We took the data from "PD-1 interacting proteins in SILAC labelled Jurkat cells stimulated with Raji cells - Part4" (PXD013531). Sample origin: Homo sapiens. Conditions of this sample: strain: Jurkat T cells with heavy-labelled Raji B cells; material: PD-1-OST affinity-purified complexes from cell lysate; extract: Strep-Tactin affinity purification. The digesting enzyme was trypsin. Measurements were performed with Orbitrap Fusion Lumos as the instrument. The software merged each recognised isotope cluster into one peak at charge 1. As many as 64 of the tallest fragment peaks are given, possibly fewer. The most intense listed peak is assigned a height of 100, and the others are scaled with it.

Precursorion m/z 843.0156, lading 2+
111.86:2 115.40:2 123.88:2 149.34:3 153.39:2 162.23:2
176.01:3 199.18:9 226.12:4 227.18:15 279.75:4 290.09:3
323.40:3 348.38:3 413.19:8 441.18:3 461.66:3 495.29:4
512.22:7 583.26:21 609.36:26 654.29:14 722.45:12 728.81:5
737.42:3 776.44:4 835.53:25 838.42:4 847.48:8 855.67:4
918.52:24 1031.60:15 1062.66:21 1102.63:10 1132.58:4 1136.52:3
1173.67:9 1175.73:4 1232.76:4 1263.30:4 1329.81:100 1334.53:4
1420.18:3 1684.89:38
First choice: ILEPGLNILIPVLDR[Label:13C(6)15N(4)]
ID confidence: 99%
Alternative assignments: none
Mods: a heavy SILAC label on R15; Elemental formula: C72[13C]6H135N15[15N]4O21; Calculated monoisotopic mass: 1684.0163 Da; Precursor error: +0.2 ppm; Intensity explained: 50%; Bonds covered: 9 of 14; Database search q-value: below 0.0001; Source protein: Stomatin-like protein 2, mitochondrial (STOML2, Q9UJZ1); Protein positions: 58-72; Taxon: Homo sapiens; Measured neutral mass: 1684.017 Da
Assignments: y12 (1329.81), y5 (609.36), y7 (835.53), y9 (1062.66), b2 (227.18), y6 (722.45), a2 (199.18), y10 (1175.73), PGLNI internal (495.29), y11 (1232.76), b7 (737.42)